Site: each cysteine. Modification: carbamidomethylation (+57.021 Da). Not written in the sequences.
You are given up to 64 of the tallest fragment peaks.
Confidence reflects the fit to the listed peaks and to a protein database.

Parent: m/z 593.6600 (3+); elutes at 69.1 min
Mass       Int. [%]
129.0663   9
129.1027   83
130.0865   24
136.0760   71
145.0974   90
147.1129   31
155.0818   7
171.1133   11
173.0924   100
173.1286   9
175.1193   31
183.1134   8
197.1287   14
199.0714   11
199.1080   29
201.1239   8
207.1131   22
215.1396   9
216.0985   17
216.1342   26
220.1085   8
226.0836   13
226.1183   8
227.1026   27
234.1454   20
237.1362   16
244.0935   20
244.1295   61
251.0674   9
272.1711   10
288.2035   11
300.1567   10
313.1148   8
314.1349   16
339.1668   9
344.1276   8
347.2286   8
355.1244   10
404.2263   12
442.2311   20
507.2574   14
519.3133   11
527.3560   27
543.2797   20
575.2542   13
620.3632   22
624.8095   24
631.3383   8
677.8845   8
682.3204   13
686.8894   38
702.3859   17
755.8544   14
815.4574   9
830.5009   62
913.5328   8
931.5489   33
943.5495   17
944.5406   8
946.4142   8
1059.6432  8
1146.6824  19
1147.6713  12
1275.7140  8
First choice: TAAYPESKTPLTATLSK
Assignment confidence: high, 99%
Next best: nothing close
PTMs: none
Error: +6.7 ppm
Explained intensity: 69%
Bonds covered: 13 of 16
Organism: Homo sapiens
Observed mass: 1777.958 Da
Peaks accounted for: 129.1027 [y1-H2O], 130.0865 [y1-NH3], 136.0760 [imm(Y)], 145.0974 [a2], 147.1129 [y1], 155.0818 [b2-H2O], 171.1133 [int TP-CO], 173.0924 [b2], 173.1286 [int LS-CO], 183.1134 [int LS-H2O], 197.1287 [int LT-H2O], 199.1080 [int TP], 201.1239 [int LS], 215.1396 [int LT], 216.1342 [a3], 226.1183 [b3-H2O], 227.1026 [int PE], 234.1454 [y2], 244.1295 [b3], 314.1349 [int PES], 347.2286 [y3], 442.2311 [int PESK], 519.3133 [y5], 543.2797 [int PESKT], 620.3632 [y6], 677.8845 [y13-H2O^2+], 686.8894 [y13^2+], 830.5009 [y8], 913.5328 [y9-H2O], 931.5489 [y9], 1059.6432 [y10], 1146.6824 [y11], 1275.7140 [y12]

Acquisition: Taxonomy: Homo sapiens. The sample: material: colon mucosa biopsy (sigmoid); clinical group: ulcerative colitis (non-inflamed tissue); method: nanoLC C18, Q Exactive Plus, positive DDA, label-free. The fragmentation method was HCD.